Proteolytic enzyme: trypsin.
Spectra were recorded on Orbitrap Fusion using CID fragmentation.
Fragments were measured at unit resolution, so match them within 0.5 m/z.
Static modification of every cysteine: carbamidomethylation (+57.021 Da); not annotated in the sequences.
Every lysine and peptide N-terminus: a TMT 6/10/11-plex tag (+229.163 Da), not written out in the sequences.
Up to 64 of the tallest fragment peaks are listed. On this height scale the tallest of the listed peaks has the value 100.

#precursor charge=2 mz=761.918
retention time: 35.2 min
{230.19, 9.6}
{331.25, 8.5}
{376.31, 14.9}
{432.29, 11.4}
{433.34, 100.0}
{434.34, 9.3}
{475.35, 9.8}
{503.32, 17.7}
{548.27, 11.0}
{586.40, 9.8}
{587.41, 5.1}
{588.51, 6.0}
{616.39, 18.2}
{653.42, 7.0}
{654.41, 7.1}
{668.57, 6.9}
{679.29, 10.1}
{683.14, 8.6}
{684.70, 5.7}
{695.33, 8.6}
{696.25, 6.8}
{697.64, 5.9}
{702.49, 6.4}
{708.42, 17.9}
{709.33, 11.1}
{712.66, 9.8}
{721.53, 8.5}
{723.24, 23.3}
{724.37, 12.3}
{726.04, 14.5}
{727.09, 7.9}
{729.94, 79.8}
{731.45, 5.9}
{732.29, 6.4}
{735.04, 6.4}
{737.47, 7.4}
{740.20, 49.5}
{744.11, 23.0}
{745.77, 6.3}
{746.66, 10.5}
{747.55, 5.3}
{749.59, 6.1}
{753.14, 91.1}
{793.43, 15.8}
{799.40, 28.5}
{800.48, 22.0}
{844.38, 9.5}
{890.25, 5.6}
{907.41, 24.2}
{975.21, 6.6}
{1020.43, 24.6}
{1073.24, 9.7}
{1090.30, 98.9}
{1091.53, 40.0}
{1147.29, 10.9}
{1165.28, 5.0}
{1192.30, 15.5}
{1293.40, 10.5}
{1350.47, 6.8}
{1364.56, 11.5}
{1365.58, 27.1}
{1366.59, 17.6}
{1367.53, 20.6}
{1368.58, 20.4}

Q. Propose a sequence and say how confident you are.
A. TTALNNMDGK
P(correct): 0.99

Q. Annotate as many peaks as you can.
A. {"y2": 433.34, "b8": 1090.30, "prec-H2O²⁺": 753.14, "y8": 1091.53, "y7": 1020.43, "y6": 907.41, "b4": 616.39, "b3": 503.32, "y5": 793.43, "y1": 376.31, "b2": 432.29, "y3": 548.27, "b9": 1147.29, "y4": 679.29, "a3": 475.35, "b6": 844.38, "y2 13C": 434.34, "b1": 331.25, "a5": 702.49, "a4": 588.51, "y6-NH3": 890.25}

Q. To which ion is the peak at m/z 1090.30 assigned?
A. mz=1090.30; ion=b8; description=the first 8 residues (TTALNNMD), charge 1+

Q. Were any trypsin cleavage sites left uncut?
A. None were missed.